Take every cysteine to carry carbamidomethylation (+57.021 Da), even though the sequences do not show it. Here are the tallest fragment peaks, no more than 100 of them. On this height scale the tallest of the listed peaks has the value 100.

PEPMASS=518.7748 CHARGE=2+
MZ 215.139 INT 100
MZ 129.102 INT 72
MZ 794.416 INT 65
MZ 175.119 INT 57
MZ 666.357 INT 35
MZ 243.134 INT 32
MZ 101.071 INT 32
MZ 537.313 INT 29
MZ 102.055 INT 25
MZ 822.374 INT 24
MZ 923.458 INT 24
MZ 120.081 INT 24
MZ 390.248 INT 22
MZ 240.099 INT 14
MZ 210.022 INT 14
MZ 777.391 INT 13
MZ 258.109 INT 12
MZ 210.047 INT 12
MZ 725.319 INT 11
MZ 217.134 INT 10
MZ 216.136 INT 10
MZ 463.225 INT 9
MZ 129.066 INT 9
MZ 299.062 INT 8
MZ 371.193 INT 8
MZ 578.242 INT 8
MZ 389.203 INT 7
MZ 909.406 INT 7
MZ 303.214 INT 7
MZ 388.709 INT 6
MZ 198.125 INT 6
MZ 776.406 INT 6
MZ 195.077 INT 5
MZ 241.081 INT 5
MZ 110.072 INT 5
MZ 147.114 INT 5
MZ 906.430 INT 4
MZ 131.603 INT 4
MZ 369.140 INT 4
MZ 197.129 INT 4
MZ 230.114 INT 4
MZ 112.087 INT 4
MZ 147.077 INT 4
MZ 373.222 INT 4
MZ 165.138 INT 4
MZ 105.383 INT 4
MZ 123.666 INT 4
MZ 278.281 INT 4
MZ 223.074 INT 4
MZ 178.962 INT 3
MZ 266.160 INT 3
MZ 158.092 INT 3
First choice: LEQEFSKR
Assignment confidence: confident
Modified residues: none
Formula: C45H73N13O15
Precursor error: +0.1 ppm
Matched intensity: 68%
Protein match: Hypothetical outer membrane protein (H16_A2046, Q0KA25)
Residues: 56-63
Protein's organism: Cupriavidus necator
Neutral mass: 1035.535 Da
Stretches of unproven order: none
Marked peaks: 175.119 y_1 | 303.214 y_2 | 390.248 y_3 | 537.313 y_4 | 666.357 y_5 | 794.416 y_6 | 923.458 y_7 | 243.134 b_2 | 371.193 b_3 | 158.092 y_1-NH3 | 373.222 y_3-NH3 | 776.406 y_6-H2O | 777.391 y_6-NH3 | 388.709 y_6-H2O++ | 906.430 y_7-NH3 | 215.139 a_2 | 198.125 int. SK-H2O | 216.136 int. SK | 230.114 int. EQ-CO | 240.099 int. EQ-H2O | 258.109 int. EQ | 101.071 imm(Q) | 102.055 imm(E) | 112.087 imm(R-NH3) | 120.081 imm(F)

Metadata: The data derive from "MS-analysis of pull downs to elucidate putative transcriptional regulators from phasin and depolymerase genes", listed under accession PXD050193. In terms of species, the sample is from Cupriavidus necator H16. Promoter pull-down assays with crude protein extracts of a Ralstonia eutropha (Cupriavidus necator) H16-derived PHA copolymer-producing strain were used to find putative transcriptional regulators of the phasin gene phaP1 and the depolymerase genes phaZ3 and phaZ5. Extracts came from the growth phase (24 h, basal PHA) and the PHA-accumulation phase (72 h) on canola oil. Sample conditions: strain: Re2058/pCB113 (derived from H16); material: promoter pull-down eluate from crude protein extract; medium: mineral salts medium with canola oil and urea; treatment: promoter DNA pull-down. The protease here was trypsin. Spectrometer: Q Exactive HF. The software merged each recognised isotope cluster into one peak at charge 1.